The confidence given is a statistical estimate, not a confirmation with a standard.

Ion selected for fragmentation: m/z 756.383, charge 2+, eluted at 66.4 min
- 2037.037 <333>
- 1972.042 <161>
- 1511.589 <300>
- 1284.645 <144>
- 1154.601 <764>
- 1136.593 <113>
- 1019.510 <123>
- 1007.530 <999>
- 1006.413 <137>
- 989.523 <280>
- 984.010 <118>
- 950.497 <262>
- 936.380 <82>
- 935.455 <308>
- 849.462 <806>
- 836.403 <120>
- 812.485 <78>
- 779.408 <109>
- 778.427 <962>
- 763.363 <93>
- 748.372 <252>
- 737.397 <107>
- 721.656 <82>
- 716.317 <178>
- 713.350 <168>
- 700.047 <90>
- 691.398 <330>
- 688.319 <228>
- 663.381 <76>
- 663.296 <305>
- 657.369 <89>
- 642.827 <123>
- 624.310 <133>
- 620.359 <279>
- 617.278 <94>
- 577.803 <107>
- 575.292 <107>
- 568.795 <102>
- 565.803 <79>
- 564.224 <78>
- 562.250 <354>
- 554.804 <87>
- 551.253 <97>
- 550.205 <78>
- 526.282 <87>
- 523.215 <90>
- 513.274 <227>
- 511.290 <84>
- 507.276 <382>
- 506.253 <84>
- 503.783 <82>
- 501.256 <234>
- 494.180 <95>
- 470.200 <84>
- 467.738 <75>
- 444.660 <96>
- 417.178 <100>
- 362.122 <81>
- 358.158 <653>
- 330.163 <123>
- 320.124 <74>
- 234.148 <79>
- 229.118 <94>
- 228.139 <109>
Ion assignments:
y5	507.276
y6 +L	620.359
y7 +A	691.398
y8 +S	778.427
y9 +A	849.462
y11 +GT	1007.530
y12 +F	1154.601
y12++	577.803
b2 +DL	229.118
b3 +E	358.158
b5 +FG	562.250
b6 +T	663.296
y11-H2O	989.523
y12-H2O	1136.593
y12-H2O++	568.795
b7-H2O	716.317
a3	330.163
Leading candidate: DLEFGTASALSSVSK (confidence 0.99)
Calculated mass: 1510.7515 Da; Share of listed intensity explained: 53%; Bond coverage: 9 of 14; Protein: Protein SON (SON, F1MYN8); Taxon: Bos taurus; Neutral mass: 1510.751 Da

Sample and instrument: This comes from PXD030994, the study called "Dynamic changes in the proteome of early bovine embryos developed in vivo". The sample was taken from Bos taurus. The proteins were cleaved with trypsin. Instrument used: timsTOF Pro.